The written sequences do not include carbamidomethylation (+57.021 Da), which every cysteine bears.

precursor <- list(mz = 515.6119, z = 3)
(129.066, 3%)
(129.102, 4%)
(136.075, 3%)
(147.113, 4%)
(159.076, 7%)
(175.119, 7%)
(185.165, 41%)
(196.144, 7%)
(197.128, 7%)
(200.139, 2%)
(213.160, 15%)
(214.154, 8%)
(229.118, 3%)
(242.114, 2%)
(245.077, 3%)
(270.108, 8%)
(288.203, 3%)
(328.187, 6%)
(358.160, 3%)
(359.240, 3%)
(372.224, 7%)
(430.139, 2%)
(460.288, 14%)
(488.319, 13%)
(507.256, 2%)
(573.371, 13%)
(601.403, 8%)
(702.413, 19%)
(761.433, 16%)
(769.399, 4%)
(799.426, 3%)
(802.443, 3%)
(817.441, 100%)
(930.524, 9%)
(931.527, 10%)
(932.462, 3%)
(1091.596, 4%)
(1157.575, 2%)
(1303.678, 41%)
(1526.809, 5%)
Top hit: QIPDRPLW(kyn)YPGAK, 40%
Peak labels: 147.113 [y(1)], 372.224 [y(4)], 1091.596 [y(9)], 1303.678 [y(11)], 129.102 [y(1)-H2O], 200.139 [y(2)-H2O], 802.443 [b(7)-H2O], 214.154 [a(2)], 136.075 [imm Y]

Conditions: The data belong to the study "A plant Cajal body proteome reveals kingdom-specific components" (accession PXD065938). Origin (species): Nicotiana benthamiana. Recorded for this sample: material: leaf nuclear fractions and isolated Cajal bodies; extract: fluorescence-activated sorted nuclei and particles, crosslink reversed; method: label-free, Orbitrap Exploris 480, top20 HCD; pooled peak list. The proteins had been digested by trypsin. The software merged each recognised isotope cluster into one peak at charge 1.